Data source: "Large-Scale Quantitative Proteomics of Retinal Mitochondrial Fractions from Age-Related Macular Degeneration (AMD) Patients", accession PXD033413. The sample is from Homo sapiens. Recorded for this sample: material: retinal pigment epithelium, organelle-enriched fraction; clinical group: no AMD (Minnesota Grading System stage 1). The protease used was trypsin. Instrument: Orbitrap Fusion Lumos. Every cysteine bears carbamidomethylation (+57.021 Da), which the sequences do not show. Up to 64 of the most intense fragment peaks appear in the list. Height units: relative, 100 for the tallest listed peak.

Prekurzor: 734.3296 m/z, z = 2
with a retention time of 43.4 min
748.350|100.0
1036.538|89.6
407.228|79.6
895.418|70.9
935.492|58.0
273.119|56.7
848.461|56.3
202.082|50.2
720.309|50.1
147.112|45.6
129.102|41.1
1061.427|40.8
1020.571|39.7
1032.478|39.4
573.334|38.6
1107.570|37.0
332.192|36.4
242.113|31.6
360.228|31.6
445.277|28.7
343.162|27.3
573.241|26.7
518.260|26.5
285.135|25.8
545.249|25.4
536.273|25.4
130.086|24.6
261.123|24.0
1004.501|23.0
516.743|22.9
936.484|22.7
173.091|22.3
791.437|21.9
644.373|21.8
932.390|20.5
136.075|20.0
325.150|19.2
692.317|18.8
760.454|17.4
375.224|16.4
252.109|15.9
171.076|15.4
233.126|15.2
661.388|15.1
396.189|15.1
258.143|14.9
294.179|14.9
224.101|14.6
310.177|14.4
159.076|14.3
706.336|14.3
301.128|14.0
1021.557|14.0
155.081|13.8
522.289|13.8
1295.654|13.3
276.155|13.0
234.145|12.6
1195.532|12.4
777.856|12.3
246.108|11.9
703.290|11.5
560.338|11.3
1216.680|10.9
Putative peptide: SNAYHFPDEPYK
Conf.: very high, 99%
Modified residues: none
Elemental formula: C68H90N16O21
Error: -1.4 ppm
Intensity explained: 49%
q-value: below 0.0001
Protein: Ufm1-specific protease 2 (UFSP2, Q9NUQ7)
Precursor neutral mass: 1466.645 Da
Explained peaks: 147.112 = y1, 310.177 = y2, 407.228 = y3, 536.273 = y4, 748.350 = y6, 895.418 = y7, 1032.478 = y8, 516.743 = y8^2+, 1195.532 = y9, 202.082 = b2, 273.119 = b3, 573.241 = b5, 720.309 = b6, 932.390 = b8, 1061.427 = b9, 129.102 = y1-H2O, 130.086 = y1-NH3, 518.260 = y4-H2O, 545.249 = a5, 692.317 = a6, 233.126 = internal-PY-CO, 261.123 = internal-PY, 285.135 = internal-HF, 301.128 = internal-YH, 136.075 = immonium Y